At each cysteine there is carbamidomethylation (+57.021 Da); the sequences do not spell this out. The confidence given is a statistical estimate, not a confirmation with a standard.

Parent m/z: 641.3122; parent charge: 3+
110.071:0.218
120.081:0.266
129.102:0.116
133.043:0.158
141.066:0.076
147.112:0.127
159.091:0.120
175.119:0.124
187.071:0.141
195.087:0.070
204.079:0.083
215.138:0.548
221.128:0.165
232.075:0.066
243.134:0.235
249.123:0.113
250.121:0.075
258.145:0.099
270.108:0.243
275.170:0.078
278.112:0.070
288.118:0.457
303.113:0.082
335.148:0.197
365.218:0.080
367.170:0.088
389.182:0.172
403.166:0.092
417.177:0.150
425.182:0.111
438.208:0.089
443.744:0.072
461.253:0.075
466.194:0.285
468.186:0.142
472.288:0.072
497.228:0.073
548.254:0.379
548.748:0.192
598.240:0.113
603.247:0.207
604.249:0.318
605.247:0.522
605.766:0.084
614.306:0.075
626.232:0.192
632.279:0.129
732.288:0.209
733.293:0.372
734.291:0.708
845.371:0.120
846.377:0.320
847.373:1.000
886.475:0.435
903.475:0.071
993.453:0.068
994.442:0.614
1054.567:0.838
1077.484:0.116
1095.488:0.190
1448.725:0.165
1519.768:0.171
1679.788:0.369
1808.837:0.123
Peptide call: LECAAEGHPAPQISWQK - 0.99
PTMs: only the fixed ones
Calculated monoisotopic mass: 1920.9152 Da
Precursor error: -0.2 ppm
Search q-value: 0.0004
Precursor neutral mass: 1920.915 Da
Order not fixed by the main ion series: A5-H8, P9-A10, P11-S14
Peak annotations:
110.071:0.218 [immonium H]
120.081:0.266 [?]
129.102:0.116 [y1-H2O]
133.043:0.158 [immonium C(cam)]
141.066:0.076 [?]
147.112:0.127 [y1]
159.091:0.120 [immonium W]
175.119:0.124 [?]
187.071:0.141 [?]
195.087:0.070 [?]
204.079:0.083 [?]
215.138:0.548 [a2]
221.128:0.165 [?]
232.075:0.066 [?]
243.134:0.235 [b2]
249.123:0.113 [?]
250.121:0.075 [?]
258.145:0.099 [y2-NH3]
270.108:0.243 [?]
275.170:0.078 [y2]
278.112:0.070 [?]
288.118:0.457 [?]
303.113:0.082 [int. CAA]
335.148:0.197 [?]
365.218:0.080 [?]
367.170:0.088 [?]
389.182:0.172 [?]
403.166:0.092 [b3]
417.177:0.150 [?]
425.182:0.111 [?]
438.208:0.089 [?]
443.744:0.072 [y7^2]
461.253:0.075 [y3]
466.194:0.285 [?]
468.186:0.142 [?]
472.288:0.072 [?]
497.228:0.073 [?]
548.254:0.379 [?]
548.748:0.192 [?]
598.240:0.113 [?]
603.247:0.207 [?]
604.249:0.318 [?]
605.247:0.522 [?]
605.766:0.084 [?]
614.306:0.075 [?]
626.232:0.192 [?]
632.279:0.129 [?]
732.288:0.209 [?]
733.293:0.372 [?]
734.291:0.708 [?]
845.371:0.120 [?]
846.377:0.320 [?]
847.373:1.000 [?]
886.475:0.435 [y7]
903.475:0.071 [?]
993.453:0.068 [?]
994.442:0.614 [?]
1054.567:0.838 [y9]
1077.484:0.116 [?]
1095.488:0.190 [?]
1448.725:0.165 [y13]
1519.768:0.171 [y14]
1679.788:0.369 [y15]
1808.837:0.123 [y16]

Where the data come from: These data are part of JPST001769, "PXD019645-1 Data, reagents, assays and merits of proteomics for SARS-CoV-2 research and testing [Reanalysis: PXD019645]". enzyme=trypsin. The instrument was Orbitrap Fusion Lumos.